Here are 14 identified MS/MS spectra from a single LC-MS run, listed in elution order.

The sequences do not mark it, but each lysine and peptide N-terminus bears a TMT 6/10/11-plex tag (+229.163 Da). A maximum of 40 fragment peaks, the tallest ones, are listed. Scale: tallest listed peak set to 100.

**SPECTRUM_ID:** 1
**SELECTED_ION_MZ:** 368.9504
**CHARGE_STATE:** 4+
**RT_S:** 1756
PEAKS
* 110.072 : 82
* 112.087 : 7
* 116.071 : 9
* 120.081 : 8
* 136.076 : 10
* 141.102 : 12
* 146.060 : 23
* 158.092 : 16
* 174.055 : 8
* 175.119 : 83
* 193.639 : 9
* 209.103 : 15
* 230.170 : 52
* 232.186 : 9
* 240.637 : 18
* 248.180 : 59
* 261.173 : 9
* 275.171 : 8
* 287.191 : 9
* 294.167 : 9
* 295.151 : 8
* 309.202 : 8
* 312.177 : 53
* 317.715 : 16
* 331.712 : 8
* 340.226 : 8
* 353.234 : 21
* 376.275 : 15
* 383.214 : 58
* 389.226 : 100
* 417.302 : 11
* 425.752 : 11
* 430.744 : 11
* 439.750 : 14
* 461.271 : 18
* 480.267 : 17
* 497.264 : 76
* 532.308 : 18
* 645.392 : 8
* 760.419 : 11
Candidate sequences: {"RYIDTDPAHR": "secure"}
Modified residues: only the fixed ones; Matched intensity: 73%
Assigned peaks: y1 at 175.119; y2 at 312.177; y3 at 383.214; y4 at 480.267; y4(2+) at 240.637; b1(2+) at 193.639; b2(2+) at 275.171; b3(2+) at 331.712; b4(2+) at 389.226; b5(2+) at 439.750; b6(2+) at 497.264; y1-NH3 at 158.092; y2-H2O at 294.167; y2-NH3 at 295.151; b2-NH3 at 532.308; b3-NH3 at 645.392; b4-NH3 at 760.419; b5-H2O(2+) at 430.744; internal AH at 209.103; imm(H) at 110.072; imm(R-NH3) at 112.087; imm(Y) at 136.076; intact tag at 230.170

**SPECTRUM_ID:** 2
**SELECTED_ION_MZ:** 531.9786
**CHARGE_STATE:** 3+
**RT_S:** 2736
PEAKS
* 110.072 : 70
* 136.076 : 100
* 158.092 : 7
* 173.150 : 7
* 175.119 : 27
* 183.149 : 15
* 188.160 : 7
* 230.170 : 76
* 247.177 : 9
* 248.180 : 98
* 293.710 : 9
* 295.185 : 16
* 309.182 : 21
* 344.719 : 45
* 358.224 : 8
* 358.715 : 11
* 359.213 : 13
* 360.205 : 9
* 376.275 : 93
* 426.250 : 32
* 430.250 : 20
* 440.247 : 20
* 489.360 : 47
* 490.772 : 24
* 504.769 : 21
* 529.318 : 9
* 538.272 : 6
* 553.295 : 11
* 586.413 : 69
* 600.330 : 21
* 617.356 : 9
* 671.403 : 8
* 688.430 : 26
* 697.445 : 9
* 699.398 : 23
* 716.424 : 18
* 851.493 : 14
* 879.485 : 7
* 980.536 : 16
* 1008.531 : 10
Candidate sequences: {"RSGSVYEPLK": "secure"}
Modified residues: only the fixed ones; Matched intensity: 60%
Assigned peaks: y1 at 376.275; y2 at 489.360; y3 at 586.413; y3(2+) at 293.710; b4 at 617.356; b4(2+) at 309.182; b5 at 716.424; b5(2+) at 358.715; b6 at 879.485; b6(2+) at 440.247; b7 at 1008.531; b7(2+) at 504.769; b8(2+) at 553.295; y4-H2O at 697.445; b4-NH3 at 600.330; b5-NH3 at 699.398; a5 at 688.430; a6 at 851.493; a7 at 980.536; imm(Y) at 136.076; intact tag at 230.170

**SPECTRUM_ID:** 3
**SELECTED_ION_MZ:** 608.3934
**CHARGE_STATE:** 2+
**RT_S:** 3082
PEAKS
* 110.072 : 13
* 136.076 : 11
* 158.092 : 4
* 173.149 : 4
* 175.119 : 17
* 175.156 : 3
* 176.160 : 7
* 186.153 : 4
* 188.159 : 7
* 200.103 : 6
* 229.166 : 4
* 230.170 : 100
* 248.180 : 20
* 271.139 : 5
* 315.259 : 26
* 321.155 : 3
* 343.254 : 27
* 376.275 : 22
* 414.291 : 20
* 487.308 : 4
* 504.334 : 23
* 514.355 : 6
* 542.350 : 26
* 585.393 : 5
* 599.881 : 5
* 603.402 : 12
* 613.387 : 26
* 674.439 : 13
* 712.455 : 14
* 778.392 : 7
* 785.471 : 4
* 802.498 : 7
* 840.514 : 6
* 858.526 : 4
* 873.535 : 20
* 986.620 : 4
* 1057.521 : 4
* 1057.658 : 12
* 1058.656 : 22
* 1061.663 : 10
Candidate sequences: {"IAQAVQK": "secure"}
Modified residues: only the fixed ones; Matched intensity: 70%
Assigned peaks: y1 at 376.275; y2 at 504.334; y3 at 603.402; y4 at 674.439; y5 at 802.498; y6 at 873.535; b1 at 343.254; b2 at 414.291; b3 at 542.350; b4 at 613.387; b5 at 712.455; b6 at 840.514; y2-NH3 at 487.308; y3-H2O at 585.393; y5-NH3 at 785.471; a1 at 315.259; a3 at 514.355; precursor-NH3(2+) at 599.881; internal AQ at 200.103; internal AQA at 271.139; intact tag at 230.170

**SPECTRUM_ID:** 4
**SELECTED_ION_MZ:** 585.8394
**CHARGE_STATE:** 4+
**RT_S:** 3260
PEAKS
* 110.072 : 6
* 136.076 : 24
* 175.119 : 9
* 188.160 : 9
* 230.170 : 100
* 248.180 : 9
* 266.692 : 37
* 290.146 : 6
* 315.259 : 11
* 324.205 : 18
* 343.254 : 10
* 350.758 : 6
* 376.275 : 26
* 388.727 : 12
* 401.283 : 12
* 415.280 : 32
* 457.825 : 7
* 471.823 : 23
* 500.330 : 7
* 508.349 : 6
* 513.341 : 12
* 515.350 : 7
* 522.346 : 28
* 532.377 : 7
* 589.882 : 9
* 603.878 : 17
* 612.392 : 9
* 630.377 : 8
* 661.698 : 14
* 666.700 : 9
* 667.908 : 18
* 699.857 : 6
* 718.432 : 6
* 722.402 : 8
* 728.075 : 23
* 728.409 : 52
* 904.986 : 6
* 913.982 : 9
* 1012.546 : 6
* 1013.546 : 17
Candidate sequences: {"IKELTYQTEEDRK": "secure"}
Modified residues: only the fixed ones; Matched intensity: 66%
Assigned peaks: y1 at 376.275; y2 at 532.377; y2(2+) at 266.692; y3(2+) at 324.205; y4(2+) at 388.727; y9(2+) at 699.857; y12(3+) at 666.700; b1 at 343.254; b2(2+) at 350.758; b3(2+) at 415.280; b4(2+) at 471.823; b5(2+) at 522.346; b6(2+) at 603.878; b7(2+) at 667.908; b8(2+) at 718.432; b11(2+) at 904.986; y2-NH3 at 515.350; y3-NH3 at 630.377; b5-H2O(2+) at 513.341; a1 at 315.259; imm(Y) at 136.076; intact tag at 230.170

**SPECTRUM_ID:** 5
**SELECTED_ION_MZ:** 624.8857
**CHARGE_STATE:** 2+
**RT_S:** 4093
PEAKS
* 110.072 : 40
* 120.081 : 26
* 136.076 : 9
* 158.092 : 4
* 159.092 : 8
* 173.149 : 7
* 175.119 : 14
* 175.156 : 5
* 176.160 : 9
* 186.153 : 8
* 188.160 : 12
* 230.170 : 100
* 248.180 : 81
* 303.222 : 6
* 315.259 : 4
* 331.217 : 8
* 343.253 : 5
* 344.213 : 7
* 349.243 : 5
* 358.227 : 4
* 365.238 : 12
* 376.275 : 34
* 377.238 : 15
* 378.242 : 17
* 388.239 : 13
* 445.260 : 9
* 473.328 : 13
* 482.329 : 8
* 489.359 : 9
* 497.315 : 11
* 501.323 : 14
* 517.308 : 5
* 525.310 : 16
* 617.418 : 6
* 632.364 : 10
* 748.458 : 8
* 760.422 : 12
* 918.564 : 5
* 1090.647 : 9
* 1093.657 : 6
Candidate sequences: {"TGIMQLK": "secure"}
Modified residues: only the fixed ones; Matched intensity: 40%
Assigned peaks: y1 at 376.275; y2 at 489.359; y3 at 617.418; y4 at 748.458; y6 at 918.564; b1 at 331.217; b2 at 388.239; b3 at 501.323; b4 at 632.364; b5 at 760.422; a1 at 303.222; a3 at 473.328; intact tag at 230.170

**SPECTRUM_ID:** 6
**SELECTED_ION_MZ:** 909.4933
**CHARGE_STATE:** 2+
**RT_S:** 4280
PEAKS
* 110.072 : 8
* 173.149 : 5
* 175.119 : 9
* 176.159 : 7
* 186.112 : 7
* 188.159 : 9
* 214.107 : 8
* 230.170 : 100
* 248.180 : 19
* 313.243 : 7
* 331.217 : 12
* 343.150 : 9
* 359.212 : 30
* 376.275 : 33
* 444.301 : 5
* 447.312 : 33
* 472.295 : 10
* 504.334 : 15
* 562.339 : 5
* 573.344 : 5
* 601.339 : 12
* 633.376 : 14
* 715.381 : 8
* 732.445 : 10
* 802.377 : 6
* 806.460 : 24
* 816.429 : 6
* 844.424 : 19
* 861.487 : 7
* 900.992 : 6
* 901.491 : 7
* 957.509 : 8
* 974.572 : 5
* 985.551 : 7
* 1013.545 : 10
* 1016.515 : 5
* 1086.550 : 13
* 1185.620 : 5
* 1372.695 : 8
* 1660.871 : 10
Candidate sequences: {"ELENELEVEQK": "secure"}
Modified residues: only the fixed ones; Matched intensity: 63%
Assigned peaks: y1 at 376.275; y2 at 504.334; y3 at 633.376; y4 at 732.445; y5 at 861.487; y6 at 974.572; b1 at 359.212; b2 at 472.295; b3 at 601.339; b4 at 715.381; b5 at 844.424; b6 at 957.509; b7 at 1086.550; b8 at 1185.620; a1 at 331.217; a2 at 444.301; a3 at 573.344; a5 at 816.429; precursor-NH3(2+) at 900.992; intact tag at 230.170; precursor-NH3(2+) M+1 at 901.491

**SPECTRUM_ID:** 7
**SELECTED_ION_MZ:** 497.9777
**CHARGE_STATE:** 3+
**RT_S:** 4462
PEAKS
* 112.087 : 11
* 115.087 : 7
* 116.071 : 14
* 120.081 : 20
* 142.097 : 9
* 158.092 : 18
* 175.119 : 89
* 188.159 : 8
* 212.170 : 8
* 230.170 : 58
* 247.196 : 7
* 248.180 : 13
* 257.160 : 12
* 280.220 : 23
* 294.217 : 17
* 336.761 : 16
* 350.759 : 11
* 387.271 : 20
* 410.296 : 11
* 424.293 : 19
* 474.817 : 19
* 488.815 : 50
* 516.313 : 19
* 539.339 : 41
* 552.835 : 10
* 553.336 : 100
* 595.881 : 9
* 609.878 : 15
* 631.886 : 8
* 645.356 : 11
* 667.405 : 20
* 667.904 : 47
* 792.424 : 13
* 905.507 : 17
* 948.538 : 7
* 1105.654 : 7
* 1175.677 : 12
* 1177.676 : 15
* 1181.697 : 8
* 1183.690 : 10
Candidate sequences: {"KLFEELVR": "secure"}
Modified residues: only the fixed ones; Matched intensity: 61%
Assigned peaks: y1 at 175.119; y3 at 387.271; y4 at 516.313; y5 at 645.356; y6 at 792.424; y7 at 905.507; b1(2+) at 294.217; b2(2+) at 350.759; b3(2+) at 424.293; b4(2+) at 488.815; b5 at 1105.654; b5(2+) at 553.336; b6(2+) at 609.878; y1-NH3 at 158.092; y2-NH3 at 257.160; imm(R-NH3) at 112.087; imm(F) at 120.081; intact tag at 230.170

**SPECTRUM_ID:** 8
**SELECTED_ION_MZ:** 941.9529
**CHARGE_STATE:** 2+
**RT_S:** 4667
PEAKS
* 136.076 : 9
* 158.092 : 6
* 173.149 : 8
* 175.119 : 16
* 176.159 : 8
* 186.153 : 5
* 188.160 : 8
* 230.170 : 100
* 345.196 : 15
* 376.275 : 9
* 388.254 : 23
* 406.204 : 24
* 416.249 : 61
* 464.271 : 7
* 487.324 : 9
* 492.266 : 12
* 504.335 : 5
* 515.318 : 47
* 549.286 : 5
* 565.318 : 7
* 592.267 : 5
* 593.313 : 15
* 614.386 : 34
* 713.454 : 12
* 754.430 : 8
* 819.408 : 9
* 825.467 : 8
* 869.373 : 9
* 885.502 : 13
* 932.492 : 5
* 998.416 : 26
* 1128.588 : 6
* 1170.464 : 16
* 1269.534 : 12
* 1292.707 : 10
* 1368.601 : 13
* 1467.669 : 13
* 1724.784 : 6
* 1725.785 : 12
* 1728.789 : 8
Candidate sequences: {"WVVVGDENYGEGSSR": "secure"}
Modified residues: only the fixed ones; Matched intensity: 73%
Assigned peaks: y1 at 175.119; y4 at 406.204; y6 at 592.267; y8 at 869.373; y9 at 998.416; y11 at 1170.464; y12 at 1269.534; y13 at 1368.601; y14 at 1467.669; b1 at 416.249; b2 at 515.318; b3 at 614.386; b4 at 713.454; b6 at 885.502; b8 at 1128.588; y1-NH3 at 158.092; a1 at 388.254; a2 at 487.324; imm(Y) at 136.076; intact tag at 230.170

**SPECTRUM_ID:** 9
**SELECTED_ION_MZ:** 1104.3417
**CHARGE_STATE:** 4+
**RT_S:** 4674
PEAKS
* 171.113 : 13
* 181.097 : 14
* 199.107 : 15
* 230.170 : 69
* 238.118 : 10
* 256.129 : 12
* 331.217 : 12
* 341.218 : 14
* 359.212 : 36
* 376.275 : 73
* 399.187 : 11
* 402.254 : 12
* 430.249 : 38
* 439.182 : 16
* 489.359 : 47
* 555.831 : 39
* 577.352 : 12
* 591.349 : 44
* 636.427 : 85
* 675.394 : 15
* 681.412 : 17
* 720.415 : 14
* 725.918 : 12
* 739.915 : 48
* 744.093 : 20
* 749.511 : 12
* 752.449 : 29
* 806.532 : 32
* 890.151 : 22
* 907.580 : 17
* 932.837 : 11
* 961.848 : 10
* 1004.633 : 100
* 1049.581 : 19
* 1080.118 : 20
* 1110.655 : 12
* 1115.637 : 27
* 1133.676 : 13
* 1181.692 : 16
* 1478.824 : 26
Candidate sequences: {"EAPPKEAPAEPPKEAPPEDQSPTAEEPTGIFLK": "secure"}
Modified residues: only the fixed ones; Matched intensity: 95%
Assigned peaks: y1 at 376.275; y2 at 489.359; y3 at 636.427; y4 at 749.511; y5 at 806.532; y6 at 907.580; y7 at 1004.633; y8 at 1133.676; b1 at 359.212; b2 at 430.249; b6 at 1110.655; b6(2+) at 555.831; b7 at 1181.692; b7(2+) at 591.349; b9(2+) at 675.394; b10 at 1478.824; b10(2+) at 739.915; b14(2+) at 1080.118; b14(3+) at 720.415; b15(2+) at 1115.637; b15(3+) at 744.093; b19(3+) at 890.151; b20(3+) at 932.837; b21(3+) at 961.848; a1 at 331.217; a2 at 402.254; internal GI at 171.113; internal PT-H2O at 181.097; internal PT at 199.107; internal PTG-H2O at 238.118; internal PTG at 256.129; internal PTAE at 399.187; internal PPED at 439.182; internal PPKE at 681.412; internal PPKEA at 752.449; intact tag at 230.170

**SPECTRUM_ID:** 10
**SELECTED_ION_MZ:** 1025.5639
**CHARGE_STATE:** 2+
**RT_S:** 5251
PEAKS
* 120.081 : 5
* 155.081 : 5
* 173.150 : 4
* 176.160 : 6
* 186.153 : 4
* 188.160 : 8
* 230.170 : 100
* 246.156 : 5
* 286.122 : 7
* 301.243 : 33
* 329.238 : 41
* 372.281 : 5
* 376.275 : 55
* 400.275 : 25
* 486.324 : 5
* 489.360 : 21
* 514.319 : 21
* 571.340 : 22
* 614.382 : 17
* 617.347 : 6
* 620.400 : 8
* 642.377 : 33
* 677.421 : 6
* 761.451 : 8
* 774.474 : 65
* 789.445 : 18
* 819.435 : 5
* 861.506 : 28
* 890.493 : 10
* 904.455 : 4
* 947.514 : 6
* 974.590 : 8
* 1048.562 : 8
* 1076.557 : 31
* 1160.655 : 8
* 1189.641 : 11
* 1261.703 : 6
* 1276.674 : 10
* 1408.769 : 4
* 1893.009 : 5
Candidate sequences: {"VANGAFTGEISPGMIK": "secure"}
Modified residues: only the fixed ones; Matched intensity: 93%
Assigned peaks: y1 at 376.275; y2 at 489.360; y3 at 620.400; y4 at 677.421; y5 at 774.474; y6 at 861.506; y7 at 974.590; y9 at 1160.655; y10 at 1261.703; y11 at 1408.769; b1 at 329.238; b2 at 400.275; b3 at 514.319; b4 at 571.340; b5 at 642.377; b6 at 789.445; b7 at 890.493; b8 at 947.514; b9 at 1076.557; b10 at 1189.641; b11 at 1276.674; a1 at 301.243; a2 at 372.281; a3 at 486.324; a5 at 614.382; a6 at 761.451; a9 at 1048.562; internal PG at 155.081; internal PGM at 286.122; imm(F) at 120.081; intact tag at 230.170

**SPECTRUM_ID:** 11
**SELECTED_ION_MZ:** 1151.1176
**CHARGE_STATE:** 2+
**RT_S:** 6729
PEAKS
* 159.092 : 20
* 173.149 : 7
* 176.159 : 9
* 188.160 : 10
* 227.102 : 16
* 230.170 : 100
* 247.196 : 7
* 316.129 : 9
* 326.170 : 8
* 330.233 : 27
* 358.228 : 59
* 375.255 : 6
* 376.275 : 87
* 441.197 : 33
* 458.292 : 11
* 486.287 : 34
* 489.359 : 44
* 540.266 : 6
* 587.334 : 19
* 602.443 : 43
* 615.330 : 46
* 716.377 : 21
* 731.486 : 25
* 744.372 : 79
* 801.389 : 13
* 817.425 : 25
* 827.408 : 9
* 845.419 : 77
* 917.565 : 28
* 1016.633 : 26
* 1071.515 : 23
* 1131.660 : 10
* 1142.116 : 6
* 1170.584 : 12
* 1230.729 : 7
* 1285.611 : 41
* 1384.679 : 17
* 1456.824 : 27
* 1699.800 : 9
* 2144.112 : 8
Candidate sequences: {"QQEETPEVDVWELLK": "secure"}
Modified residues: only the fixed ones; Matched intensity: 94%
Assigned peaks: y1 at 376.275; y2 at 489.359; y3 at 602.443; y4 at 731.486; y5 at 917.565; y6 at 1016.633; y7 at 1131.660; y8 at 1230.729; y10 at 1456.824; b1 at 358.228; b2 at 486.287; b3 at 615.330; b4 at 744.372; b5 at 845.419; b7 at 1071.515; b8 at 1170.584; b9 at 1285.611; b10 at 1384.679; b12 at 1699.800; b5-H2O at 827.408; a1 at 330.233; a2 at 458.292; a3 at 587.334; a4 at 716.377; a5 at 817.425; precursor-H2O(2+) at 1142.116; internal PE at 227.102; internal WE at 316.129; internal PEV at 326.170; internal PEVD at 441.197; internal PEVDV at 540.266; imm(W) at 159.092; intact tag at 230.170

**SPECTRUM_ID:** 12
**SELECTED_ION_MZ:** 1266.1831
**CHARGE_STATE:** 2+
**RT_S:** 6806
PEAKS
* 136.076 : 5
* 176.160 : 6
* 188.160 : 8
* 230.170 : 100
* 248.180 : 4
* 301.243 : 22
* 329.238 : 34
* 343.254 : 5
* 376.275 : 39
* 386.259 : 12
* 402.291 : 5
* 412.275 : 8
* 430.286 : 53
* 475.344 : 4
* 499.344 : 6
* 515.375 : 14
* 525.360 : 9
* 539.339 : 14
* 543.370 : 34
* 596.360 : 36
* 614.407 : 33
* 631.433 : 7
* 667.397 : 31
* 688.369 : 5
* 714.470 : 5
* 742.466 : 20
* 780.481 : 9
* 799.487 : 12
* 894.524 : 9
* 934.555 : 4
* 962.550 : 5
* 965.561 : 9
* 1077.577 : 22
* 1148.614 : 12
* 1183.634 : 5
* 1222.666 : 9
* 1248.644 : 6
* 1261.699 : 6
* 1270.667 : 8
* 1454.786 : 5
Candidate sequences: {"VTIAQGYDALSSMANIAGYK": "secure"}
Modified residues: only the fixed ones; Matched intensity: 89%
Assigned peaks: y1 at 376.275; y2 at 539.339; y3 at 596.360; y4 at 667.397; y5 at 780.481; y6 at 894.524; y7 at 965.561; y9 at 1183.634; y10 at 1270.667; y12 at 1454.786; b1 at 329.238; b2 at 430.286; b3 at 543.370; b4 at 614.407; b5 at 742.466; b6 at 799.487; b7 at 962.550; b8 at 1077.577; b9 at 1148.614; b10 at 1261.699; b2-H2O at 412.275; b3-H2O at 525.360; a1 at 301.243; a2 at 402.291; a3 at 515.375; a5 at 714.470; a7 at 934.555; imm(Y) at 136.076; intact tag at 230.170

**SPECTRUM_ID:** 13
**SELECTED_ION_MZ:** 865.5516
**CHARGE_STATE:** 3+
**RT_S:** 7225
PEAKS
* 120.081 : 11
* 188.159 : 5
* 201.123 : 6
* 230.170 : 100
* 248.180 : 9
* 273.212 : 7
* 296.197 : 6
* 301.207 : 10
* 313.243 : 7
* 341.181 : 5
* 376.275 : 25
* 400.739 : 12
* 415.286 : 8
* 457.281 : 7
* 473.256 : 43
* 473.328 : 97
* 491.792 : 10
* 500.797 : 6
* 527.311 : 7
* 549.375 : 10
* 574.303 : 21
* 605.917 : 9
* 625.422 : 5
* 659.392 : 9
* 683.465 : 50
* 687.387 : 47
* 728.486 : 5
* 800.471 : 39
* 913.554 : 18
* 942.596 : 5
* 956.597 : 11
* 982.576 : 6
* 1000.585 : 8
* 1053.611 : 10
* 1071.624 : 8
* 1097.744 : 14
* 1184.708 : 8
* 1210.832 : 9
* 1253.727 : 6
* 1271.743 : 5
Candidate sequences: {"AGDTIILSAISILGKPLPK": "secure"}
Modified residues: only the fixed ones; Matched intensity: 86%
Assigned peaks: y1 at 376.275; y2 at 473.328; y4 at 683.465; y6 at 1097.744; y6(2+) at 549.375; y7 at 1210.832; y7(2+) at 605.917; b1 at 301.207; b3 at 473.256; b4 at 574.303; b5 at 687.387; b6 at 800.471; b7 at 913.554; b8 at 1000.585; b9 at 1071.624; b10 at 1184.708; b11 at 1271.743; b15(2+) at 956.597; b8-H2O at 982.576; b9-H2O at 1053.611; b11-H2O at 1253.727; a1 at 273.212; a5 at 659.392; internal LS at 201.123; internal GK at 415.286; internal LGKP at 625.422; intact tag at 230.170

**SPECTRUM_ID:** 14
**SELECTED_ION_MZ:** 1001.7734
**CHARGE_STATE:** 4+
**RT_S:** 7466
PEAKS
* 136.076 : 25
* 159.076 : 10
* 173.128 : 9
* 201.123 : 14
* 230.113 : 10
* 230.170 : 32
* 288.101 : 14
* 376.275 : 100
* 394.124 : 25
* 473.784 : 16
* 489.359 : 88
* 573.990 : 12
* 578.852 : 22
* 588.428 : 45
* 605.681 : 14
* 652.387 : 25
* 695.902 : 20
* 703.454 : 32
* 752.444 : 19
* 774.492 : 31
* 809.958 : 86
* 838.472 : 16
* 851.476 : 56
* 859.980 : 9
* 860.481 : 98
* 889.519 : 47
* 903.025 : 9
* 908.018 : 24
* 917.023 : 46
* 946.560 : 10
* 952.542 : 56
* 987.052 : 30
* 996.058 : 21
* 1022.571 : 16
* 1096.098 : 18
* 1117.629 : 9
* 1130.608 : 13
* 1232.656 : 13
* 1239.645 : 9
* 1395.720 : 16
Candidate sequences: {"TEEKPIFSLDTIASAESMSIYDDIDADVLK": "secure"}
Modified residues: only the fixed ones; Matched intensity: 94%
Assigned peaks: y1 at 376.275; y2 at 489.359; y3 at 588.428; y4 at 703.454; y5 at 774.492; y6 at 889.519; y8 at 1117.629; y9 at 1232.656; y10 at 1395.720; b4 at 946.560; b4(2+) at 473.784; b6(2+) at 578.852; b7(2+) at 652.387; b8(2+) at 695.902; b9(2+) at 752.444; b10(2+) at 809.958; b11(2+) at 860.481; b12(2+) at 917.023; b13(2+) at 952.542; b14(2+) at 996.058; b16(2+) at 1096.098; b11-H2O(2+) at 851.476; b12-H2O(2+) at 908.018; b14-H2O(2+) at 987.052; b15-H2O(2+) at 1022.571; b17-H2O(2+) at 1130.608; b19-H2O(2+) at 1239.645; internal AS at 159.076; internal SL-CO at 173.128; internal SL at 201.123; internal ASA at 230.113; internal YDD at 394.124; imm(Y) at 136.076; intact tag at 230.170

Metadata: Organism(s): Equus caballus. The study asks which muscle proteins and pathways underlie susceptibility to recurrent exertional rhabdomyolysis in Thoroughbred racehorses. Gluteus medius biopsies from race-trained mares taken after exercise were compared between healthy controls and RER-susceptible horses (between episodes) by TMT-labelled quantitative proteomics; dantrolene-treated susceptible horses were studied by RNA-seq. The single deposited run is a merged TMT11 multiplex containing all samples. Snap-frozen gluteus medius lysed in RIPA with protease inhibitors, FASP trypsin digestion, TMT11 labelling, fractionation, 125 min PepMap RSLC nanoLC, Q Exactive HF-X, top-20 HCD (120k MS1, 45k MS2). Recorded for this sample: strain: Thoroughbred; material: gluteus medius muscle; mixed groups: 5 RER-susceptible and 5 control horses in one TMT11 multiplex. For digestion, trypsin was used.